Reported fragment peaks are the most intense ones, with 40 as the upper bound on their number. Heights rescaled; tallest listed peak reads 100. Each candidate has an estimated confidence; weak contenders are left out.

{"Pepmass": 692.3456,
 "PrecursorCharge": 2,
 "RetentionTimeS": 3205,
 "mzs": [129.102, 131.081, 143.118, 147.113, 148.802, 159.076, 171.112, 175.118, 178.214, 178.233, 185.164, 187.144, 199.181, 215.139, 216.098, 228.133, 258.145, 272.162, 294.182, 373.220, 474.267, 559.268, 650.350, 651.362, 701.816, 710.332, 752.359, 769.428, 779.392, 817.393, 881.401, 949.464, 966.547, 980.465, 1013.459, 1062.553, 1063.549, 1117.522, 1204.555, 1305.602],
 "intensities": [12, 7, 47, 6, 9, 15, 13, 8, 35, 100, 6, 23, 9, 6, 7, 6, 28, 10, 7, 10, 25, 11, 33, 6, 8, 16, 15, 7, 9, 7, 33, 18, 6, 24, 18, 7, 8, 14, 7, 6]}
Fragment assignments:
mz,ion
147.113,y1
294.182,y2
650.350,y6
779.392,y7
1013.459,y9
159.076,b2
258.145,b3
129.102,y1-H2O
949.464,y9-CH4SO
131.081,a2
Putative peptide: SAVLSM(+15.99)EPSTAFK (prob. 0.99)
PTMs: oxidation on M6; Theoretical neutral mass: 1382.6752 Da; Error: +1.1 ppm; Share of listed intensity explained: 24%; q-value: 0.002

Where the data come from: Taxon: Arabidopsis thaliana. Experimental condition: strain: Col-0; method: IP-MS, 140 min gradient, Orbitrap. Proteolysis: trypsin. These are HCD spectra.